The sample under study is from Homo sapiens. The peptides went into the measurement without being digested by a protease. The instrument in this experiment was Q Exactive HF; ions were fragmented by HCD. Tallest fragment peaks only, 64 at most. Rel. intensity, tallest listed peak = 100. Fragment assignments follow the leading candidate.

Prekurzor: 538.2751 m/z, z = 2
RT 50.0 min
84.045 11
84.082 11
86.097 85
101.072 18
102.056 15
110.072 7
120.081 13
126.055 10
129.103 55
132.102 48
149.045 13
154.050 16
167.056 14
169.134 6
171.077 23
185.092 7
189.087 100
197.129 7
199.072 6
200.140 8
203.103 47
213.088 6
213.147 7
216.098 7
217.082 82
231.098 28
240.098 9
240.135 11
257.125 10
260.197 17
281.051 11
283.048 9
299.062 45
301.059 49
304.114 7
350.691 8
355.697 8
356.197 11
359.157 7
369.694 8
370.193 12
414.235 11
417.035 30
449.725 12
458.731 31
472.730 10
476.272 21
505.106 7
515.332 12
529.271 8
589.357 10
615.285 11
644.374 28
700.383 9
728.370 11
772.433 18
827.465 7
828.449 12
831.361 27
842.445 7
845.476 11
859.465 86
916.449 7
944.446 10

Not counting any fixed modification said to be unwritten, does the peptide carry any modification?
None to report.

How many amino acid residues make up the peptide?
It contains 9 residues.

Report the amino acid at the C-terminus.
Residue: leucine or isoleucine (L/I).

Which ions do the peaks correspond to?
- a(2), 189.09
- y(7), 859.47
- immonium L/I, 86.10
- b(2), 217.08
- y(1), 132.10
- y(5), 644.37
- b(7), 831.36
- y(6), 772.43
- immonium Q, 101.07
- immonium E, 102.06
- y(4), 515.33
- immonium E-H2O, 84.05
- b(8)^2, 472.73
- b(8), 944.45
- precursor-H2O^2, 529.27
- a(8), 916.45
- b(3), 304.11
- SQ internal, 216.10
- y(7)-NH3, 842.45
- b(2)-H2O, 199.07

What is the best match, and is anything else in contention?
SESQERNLL, high, 99%

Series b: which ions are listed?
b2, b3, b7 and b8.

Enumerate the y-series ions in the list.
y1, y4, y5, y6 and y7.

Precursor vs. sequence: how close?
The m/z calculates to 538.2726, so the error is +4.7 ppm.